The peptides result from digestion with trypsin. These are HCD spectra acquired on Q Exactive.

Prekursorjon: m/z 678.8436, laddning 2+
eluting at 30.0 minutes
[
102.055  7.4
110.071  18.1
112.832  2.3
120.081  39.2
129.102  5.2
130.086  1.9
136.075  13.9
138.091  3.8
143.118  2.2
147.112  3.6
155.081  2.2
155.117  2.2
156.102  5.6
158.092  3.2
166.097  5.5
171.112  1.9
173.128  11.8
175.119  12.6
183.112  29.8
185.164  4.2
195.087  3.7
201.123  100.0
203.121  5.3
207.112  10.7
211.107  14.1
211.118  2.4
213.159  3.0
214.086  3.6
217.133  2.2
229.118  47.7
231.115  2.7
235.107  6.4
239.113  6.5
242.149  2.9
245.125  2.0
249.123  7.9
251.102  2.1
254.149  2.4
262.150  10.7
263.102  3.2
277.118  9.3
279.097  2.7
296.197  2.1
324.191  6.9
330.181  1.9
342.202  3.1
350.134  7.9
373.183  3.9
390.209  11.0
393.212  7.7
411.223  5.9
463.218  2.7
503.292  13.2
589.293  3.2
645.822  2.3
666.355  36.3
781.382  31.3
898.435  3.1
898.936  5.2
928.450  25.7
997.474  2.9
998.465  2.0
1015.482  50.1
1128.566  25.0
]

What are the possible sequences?
EVLSFDYLQSR
Estimated confidence: 99%
Alternatives: none close

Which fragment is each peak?
m/z 201.123: a2
m/z 1015.482: y8
m/z 229.118: b2
m/z 120.081: imm. F
m/z 666.355: y5
m/z 781.382: y6
m/z 928.450: y7
m/z 1128.566: y9
m/z 211.107: b2-H2O
m/z 136.075: imm. Y
m/z 503.292: y4
m/z 175.119: y1
m/z 390.209: y3
m/z 262.150: y2
m/z 207.112: int(SF-CO)
m/z 350.134: int(SFD)
m/z 102.055: a1
m/z 324.191: b3-H2O
m/z 235.107: int(SF)
m/z 411.223: b4-H2O
m/z 185.164: int(VL-CO)
m/z 373.183: y3-NH3
m/z 263.102: int(FD)
m/z 158.092: y1-NH3
m/z 342.202: b3
m/z 213.159: int(VL)
m/z 242.149: int(LQ)
m/z 997.474: y8-H2O
m/z 463.218: int(LSFD)
m/z 279.097: int(DY)
m/z 251.102: int(DY-CO)
m/z 998.465: y8-NH3
m/z 245.125: y2-NH3

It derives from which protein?
Tyrosine phenol-lyase (Beta-tyrosinase) (COPRO5265_1547, B5Y6C5, Coprothermobacter proteolyticus), residues 308 to 318.

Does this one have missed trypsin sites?
Zero missed sites.

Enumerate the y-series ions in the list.
y1, y2, y3, y4, y5, y6, y7, y8 and y9.

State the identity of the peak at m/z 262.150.
The peak at m/z 262.150 is y2: the last 2 residues (SR), charge 1+.